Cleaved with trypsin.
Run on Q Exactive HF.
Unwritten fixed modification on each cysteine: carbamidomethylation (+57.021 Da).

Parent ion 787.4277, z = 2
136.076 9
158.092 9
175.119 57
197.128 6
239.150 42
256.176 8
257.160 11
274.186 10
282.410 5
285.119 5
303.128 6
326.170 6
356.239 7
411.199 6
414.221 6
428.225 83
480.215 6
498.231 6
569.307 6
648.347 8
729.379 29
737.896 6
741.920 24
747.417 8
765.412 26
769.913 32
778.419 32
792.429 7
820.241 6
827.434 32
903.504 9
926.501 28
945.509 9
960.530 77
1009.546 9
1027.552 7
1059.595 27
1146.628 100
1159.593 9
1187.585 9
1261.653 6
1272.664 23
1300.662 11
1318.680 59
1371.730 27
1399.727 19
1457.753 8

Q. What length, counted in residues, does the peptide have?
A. It contains 15 residues.

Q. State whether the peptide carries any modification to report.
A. No, there is none to report.

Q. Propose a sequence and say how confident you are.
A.
  VRGDSVGGVVTCIVR | 0.99

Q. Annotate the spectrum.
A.
m/z 175.119: y1 +R
m/z 274.186: y2 +V
m/z 648.347: y5 +TCI
m/z 747.417: y6 +V
m/z 903.504: y8 +GV
m/z 960.530: y9 +G
m/z 1059.595: y10 +V
m/z 1146.628: y11 +S
m/z 1261.653: y12 +D
m/z 1318.680: y13 +G
m/z 737.896: y14^2 +R
m/z 256.176: b2 +VR
m/z 428.225: b4 +GD
m/z 827.434: b9
m/z 414.221: b9^2
m/z 926.501: b10 +V
m/z 1027.552: b11 +T
m/z 1187.585: b12 +C
m/z 1300.662: b13 +I
m/z 1399.727: b14 +V
m/z 158.092: y1-NH3
m/z 257.160: y2-NH3
m/z 1457.753: y14-NH3
m/z 729.379: y14-NH3^2
m/z 239.150: b2-NH3
m/z 411.199: b4-NH3
m/z 498.231: b5-NH3
m/z 1009.546: b11-H2O
m/z 1159.593: a12
m/z 1272.664: a13
m/z 1371.730: a14
m/z 778.419: p-H2O^2

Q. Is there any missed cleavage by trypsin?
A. The enzyme failed to cut after R2, giving a count of 1.

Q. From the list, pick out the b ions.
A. b2, b4, b9, b10, b11, b12, b13 and b14.

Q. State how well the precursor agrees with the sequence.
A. The computed m/z is 787.4276; the error is therefore +0.2 ppm.

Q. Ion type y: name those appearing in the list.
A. y1, y2, y5, y6, y8, y9, y10, y11, y12, y13 and y14.